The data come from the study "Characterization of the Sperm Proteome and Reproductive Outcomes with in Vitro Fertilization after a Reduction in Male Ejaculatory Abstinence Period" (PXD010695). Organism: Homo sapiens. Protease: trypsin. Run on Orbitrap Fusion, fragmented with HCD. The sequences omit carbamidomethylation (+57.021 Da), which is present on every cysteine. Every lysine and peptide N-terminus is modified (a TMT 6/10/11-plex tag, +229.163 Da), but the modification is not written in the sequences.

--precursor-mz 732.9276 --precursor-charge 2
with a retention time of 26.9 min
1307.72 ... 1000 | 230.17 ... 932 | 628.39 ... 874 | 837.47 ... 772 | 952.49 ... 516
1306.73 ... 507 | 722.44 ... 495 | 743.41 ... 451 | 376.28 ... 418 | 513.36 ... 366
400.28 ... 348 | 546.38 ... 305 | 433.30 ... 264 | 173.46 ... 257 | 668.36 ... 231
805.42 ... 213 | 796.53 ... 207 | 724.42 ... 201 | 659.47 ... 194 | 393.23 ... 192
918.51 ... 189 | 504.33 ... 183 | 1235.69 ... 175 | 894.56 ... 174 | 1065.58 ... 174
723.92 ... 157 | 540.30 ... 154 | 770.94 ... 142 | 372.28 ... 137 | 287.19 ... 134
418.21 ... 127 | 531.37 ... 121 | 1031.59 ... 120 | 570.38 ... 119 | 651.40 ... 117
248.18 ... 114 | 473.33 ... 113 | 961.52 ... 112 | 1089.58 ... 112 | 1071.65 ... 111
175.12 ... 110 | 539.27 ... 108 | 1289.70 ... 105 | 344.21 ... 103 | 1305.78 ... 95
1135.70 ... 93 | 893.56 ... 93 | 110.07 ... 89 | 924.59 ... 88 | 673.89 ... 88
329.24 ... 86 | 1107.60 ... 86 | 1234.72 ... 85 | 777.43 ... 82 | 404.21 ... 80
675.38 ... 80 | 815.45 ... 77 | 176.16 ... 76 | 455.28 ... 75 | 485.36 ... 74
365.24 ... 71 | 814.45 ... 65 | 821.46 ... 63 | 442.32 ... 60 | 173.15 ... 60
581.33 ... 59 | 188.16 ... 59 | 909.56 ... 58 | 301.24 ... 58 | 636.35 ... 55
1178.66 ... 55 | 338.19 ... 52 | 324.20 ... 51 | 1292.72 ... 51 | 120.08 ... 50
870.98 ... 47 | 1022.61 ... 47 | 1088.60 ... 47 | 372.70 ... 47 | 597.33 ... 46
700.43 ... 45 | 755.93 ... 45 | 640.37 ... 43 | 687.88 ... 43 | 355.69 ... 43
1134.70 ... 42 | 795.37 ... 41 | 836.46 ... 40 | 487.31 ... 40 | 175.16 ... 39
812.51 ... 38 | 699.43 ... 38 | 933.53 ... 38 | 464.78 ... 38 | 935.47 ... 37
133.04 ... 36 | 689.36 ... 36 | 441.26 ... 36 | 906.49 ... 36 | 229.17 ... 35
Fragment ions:
- y1, 376.28
- y2, 504.33
- y3, 651.40
- y4, 722.44
- y5, 837.47
- y6, 952.49
- y7, 1065.58
- y8, 1178.66
- b1, 287.19
- b2, 400.28
- b3, 513.36
- b4, 628.39
- b5, 743.41
- b6, 814.45
- b7, 961.52
- b8, 1089.58
- y2-NH3, 487.31
- y6-NH3, 935.47
- y8-NH3(2+), 581.33
- a2, 372.28
- a3, 485.36
- a7, 933.53
- precursor-H2O(2+), 723.92
- precursor-NH3(2+), 724.42
- immonium F, 120.08
- whole tag, 230.17
First choice: GLLN[+0.9840]DAFQK - 99%
Chemical formula: C61[13C]8H111N13[15N]2O19
Mass error: +1.1 ppm
Share of listed intensity explained: 46%
Cleavages seen: 8 of 8
Protein's organism: Homo sapiens
Precursor neutral mass: 1463.841 Da
Stretches of unproven order: none